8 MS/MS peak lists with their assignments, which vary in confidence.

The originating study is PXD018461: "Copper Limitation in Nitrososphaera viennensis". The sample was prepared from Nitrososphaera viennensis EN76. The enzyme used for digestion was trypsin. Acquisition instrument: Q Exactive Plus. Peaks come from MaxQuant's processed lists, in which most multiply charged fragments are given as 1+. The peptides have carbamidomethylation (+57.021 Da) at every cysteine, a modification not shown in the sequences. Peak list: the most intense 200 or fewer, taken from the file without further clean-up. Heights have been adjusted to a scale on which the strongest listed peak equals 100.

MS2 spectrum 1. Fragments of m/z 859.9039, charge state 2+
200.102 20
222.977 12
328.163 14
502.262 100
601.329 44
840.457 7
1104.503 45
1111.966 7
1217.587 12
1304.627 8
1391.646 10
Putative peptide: AQQSSIDCEVVPTER - high, 99%
Mass error: -0.5 ppm; Cleavages seen: 7 of 14; From protein: Putative creatinase (pepQ, A0A060HJK0); Location: 64-78; Protein's organism: Nitrososphaera viennensis; Measured neutral mass: 1717.793 Da; Order not fixed by the main ion series: A1-Q2, D7-V10, P12-R15
Fragment matches: 200.102 = b2+; 328.163 = b3+; 502.262 = y4+; 601.329 = y5+; 1104.503 = y9+; 1217.587 = y10+; 1304.627 = y11+; 1391.646 = y12+

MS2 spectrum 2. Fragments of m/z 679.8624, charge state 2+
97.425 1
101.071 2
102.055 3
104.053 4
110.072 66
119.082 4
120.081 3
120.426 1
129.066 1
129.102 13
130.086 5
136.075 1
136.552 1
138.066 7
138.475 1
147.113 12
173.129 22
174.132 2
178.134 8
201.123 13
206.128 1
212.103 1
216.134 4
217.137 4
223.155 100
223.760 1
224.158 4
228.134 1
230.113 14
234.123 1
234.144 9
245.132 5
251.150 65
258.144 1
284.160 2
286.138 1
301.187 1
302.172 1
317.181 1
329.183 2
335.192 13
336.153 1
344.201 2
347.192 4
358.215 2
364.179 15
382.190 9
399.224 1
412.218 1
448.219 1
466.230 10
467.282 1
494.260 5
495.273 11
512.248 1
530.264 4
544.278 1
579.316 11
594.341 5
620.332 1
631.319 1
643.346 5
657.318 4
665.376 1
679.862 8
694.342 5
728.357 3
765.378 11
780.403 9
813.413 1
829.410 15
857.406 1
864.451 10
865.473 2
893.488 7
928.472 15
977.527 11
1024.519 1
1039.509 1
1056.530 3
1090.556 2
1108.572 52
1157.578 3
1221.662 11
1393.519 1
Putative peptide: HIMLVADLMTSK - high, 99%
Mass error: +0.3 ppm; Cleavages seen: 11 of 11; From protein: Multifunctional fusion protein (rpoA, A0A060HJ87); Location: 1235-1246; Protein's organism: Nitrososphaera viennensis; Measured neutral mass: 1357.710 Da; Order not fixed by the main ion series: none
Fragment matches: 104.053 = M immonium; 110.072 = H immonium; 129.102 = y1-H2O+; 130.086 = y1-NH3+; 147.113 = y1+; 216.134 = y2-H2O+; 217.137 = int(IM-CO); 223.155 = a2+; 224.158 = a2+ isotope; 234.144 = y2+; 245.132 = int(IM); 251.150 = b2+; 286.138 = int(VAD); 317.181 = y3-H2O+; 335.192 = y3+; 344.201 = int(MLV); 358.215 = int(IML); 364.179 = b3-H2O+; 382.190 = b3+; 399.224 = int(LVAD); 448.219 = y4-H2O+; 466.230 = y4+; 467.282 = a4+; 495.273 = b4+; 579.316 = y5+; 594.341 = b5+; 665.376 = b6+; 679.862 = precursor++; 694.342 = y6+; 765.378 = y7+; 780.403 = b7+; 864.451 = y8+; 893.488 = b8+; 977.527 = y9+; 1024.519 = b9+; 1090.556 = y10-H2O+; 1108.572 = y10+; 1221.662 = y11+

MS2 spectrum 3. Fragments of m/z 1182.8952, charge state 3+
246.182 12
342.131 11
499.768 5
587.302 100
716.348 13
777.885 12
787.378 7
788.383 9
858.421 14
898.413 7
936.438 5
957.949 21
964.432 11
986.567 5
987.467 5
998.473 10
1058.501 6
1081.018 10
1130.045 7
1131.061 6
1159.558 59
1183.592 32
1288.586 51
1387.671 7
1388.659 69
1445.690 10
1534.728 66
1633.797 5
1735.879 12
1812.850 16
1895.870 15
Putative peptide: VSCTCTRVPVLDGHTETVFVETAEAAEPEDVK - high, 99%
Mass error: -0.5 ppm; Cleavages seen: 16 of 31; From protein: aspartate-semialdehyde dehydrogenase (asd, A0A060HJF8); Location: 236-267; Protein's organism: Nitrososphaera viennensis; Measured neutral mass: 3545.664 Da; Order not fixed by the main ion series: V1-V8, P9-D12, H14-E16, P28-D30, V31-K32
Fragment matches: 246.182 = y2+; 342.131 = int(PED); 587.302 = y5+; 716.348 = y6+; 787.378 = y7+; 858.421 = y8+; 898.413 = b16-NH3++; 936.438 = a8+; 964.432 = b8+; 987.467 = y9+; 998.473 = b18-NH3++; 1058.501 = y10+; 1130.045 = b20++; 1159.558 = y11+; 1288.586 = y12+; 1387.671 = y13+; 1388.659 = b12+; 1445.690 = b13+; 1534.728 = y14+; 1633.797 = y15+; 1812.850 = b16+; 1895.870 = b17-H2O+

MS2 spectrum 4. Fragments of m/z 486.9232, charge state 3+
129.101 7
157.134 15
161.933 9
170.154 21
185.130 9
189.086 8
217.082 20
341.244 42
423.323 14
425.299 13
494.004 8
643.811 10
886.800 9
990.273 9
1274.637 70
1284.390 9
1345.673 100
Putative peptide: IANEERVEETLR - low, 60%
Measured neutral mass: 1457.748 Da
Fragment matches: 157.134 = a2+; 185.130 = b2+; 1274.637 = y10+; 1345.673 = y11+

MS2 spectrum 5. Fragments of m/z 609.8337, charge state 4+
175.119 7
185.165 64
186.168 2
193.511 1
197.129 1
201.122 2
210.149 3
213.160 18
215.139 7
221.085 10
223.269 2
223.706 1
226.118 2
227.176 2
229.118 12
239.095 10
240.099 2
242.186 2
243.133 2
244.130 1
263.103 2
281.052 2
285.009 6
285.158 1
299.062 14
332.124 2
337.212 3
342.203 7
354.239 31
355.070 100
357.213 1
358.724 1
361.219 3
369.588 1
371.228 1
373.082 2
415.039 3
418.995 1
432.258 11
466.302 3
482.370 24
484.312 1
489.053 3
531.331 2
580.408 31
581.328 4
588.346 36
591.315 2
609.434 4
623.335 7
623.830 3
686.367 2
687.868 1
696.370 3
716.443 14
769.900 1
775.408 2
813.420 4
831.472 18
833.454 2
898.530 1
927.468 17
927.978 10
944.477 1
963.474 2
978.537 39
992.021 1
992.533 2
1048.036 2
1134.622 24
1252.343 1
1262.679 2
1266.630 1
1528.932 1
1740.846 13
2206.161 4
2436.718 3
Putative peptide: IVELKLDSFEQGVFDKGVASVR - high, 99%
Mass error: -0.1 ppm; Cleavages seen: 17 of 21; From protein: Malate dehydrogenase (mdh, A0A060HG74); Location: 275-296; Protein's organism: Nitrososphaera viennensis; Measured neutral mass: 2435.306 Da; Order not fixed by the main ion series: I1-V2, L4-K5, G12-V13, S20-V21
Fragment matches: 175.119 = y1+; 185.165 = a2+; 186.168 = a2+ isotope; 201.122 = int(VE-CO); 213.160 = b2+; 215.139 = int(EL-CO); 229.118 = int(VE); 242.186 = int(LK); 243.133 = int(EL); 244.130 = int(DK); 263.103 = int(FD); 285.158 = int(QGV); 342.203 = b3+; 357.213 = int(KLD); 358.724 = y7++; 361.219 = y3+; 371.228 = int(ELK); 432.258 = y4+; 484.312 = int(ELKL); 531.331 = y5+; 588.346 = y6+; 623.335 = y12-NH3++; 696.370 = y13++; 716.443 = y7+; 769.900 = y14++; 813.420 = y15++; 831.472 = y8+; 898.530 = b8+; 927.468 = y17++; 927.978 = y17++ isotope; 978.537 = y9+; 1134.622 = y11+; 1262.679 = y12+; 1740.846 = y16+; 2206.161 = y20-H2O+

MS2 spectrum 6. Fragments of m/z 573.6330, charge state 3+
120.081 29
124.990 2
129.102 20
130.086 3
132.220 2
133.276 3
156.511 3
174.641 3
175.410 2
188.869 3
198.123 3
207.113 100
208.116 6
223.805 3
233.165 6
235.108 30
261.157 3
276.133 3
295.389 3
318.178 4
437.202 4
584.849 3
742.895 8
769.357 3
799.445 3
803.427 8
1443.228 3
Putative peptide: SFLFQGHVLDEKGNK - fairly high, 90%
Mass error: -0.9 ppm; Cleavages seen: 4 of 14; From protein: Isoleucine--tRNA ligase (ileS, A0A060HNV1); Location: 589-603; Protein's organism: Nitrososphaera viennensis; Measured neutral mass: 1717.877 Da; Order not fixed by the main ion series: S1-F2, L3-V8, L9-K12, N14-K15
Fragment matches: 120.081 = F immonium; 129.102 = y1-H2O+; 130.086 = y1-NH3+; 207.113 = a2+; 208.116 = a2+ isotope; 235.108 = b2+; 261.157 = y2+; 276.133 = int(FQ); 318.178 = y3+; 742.895 = y13++; 803.427 = y7+

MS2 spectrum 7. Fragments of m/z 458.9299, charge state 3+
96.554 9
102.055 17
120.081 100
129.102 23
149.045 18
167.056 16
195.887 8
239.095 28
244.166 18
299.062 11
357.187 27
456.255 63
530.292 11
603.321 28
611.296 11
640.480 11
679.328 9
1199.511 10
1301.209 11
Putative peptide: REAVFETGKIPK - fairly high, 90%
Mass error: +0.9 ppm; Cleavages seen: 4 of 11; From protein: Uncharacterized protein (NVIE_000160, A0A060HEY9); Location: 255-266; Protein's organism: Nitrososphaera viennensis; Measured neutral mass: 1373.768 Da; Order not fixed by the main ion series: R1-A3, E6-I10, P11-K12
Fragment matches: 102.055 = E immonium; 120.081 = F immonium; 129.102 = y1-H2O+; 244.166 = y2+; 357.187 = b3+; 456.255 = b4+; 603.321 = b5+

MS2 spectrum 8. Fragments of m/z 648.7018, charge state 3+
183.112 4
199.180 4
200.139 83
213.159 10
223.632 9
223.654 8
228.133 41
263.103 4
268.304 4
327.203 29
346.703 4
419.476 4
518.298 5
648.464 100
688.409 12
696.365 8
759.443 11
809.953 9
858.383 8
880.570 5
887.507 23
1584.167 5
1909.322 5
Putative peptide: NLVLIFDEIQAGLGRTGK - fairly high, 90%
Mass error: -0.2 ppm; Cleavages seen: 7 of 17; From protein: Acetylornithine and succinylornithine aminotransferase (argD1, A0A060HL43); Location: 207-224; Protein's organism: Nitrososphaera viennensis; Measured neutral mass: 1943.084 Da; Order not fixed by the main ion series: N1-L2, F6-I9, G12-L13, G14-K18
Fragment matches: 200.139 = a2+; 213.159 = int(LV); 228.133 = b2+; 263.103 = int(FD); 327.203 = b3+; 518.298 = y5+; 688.409 = y7+; 696.365 = y13++; 759.443 = y8+; 887.507 = y9+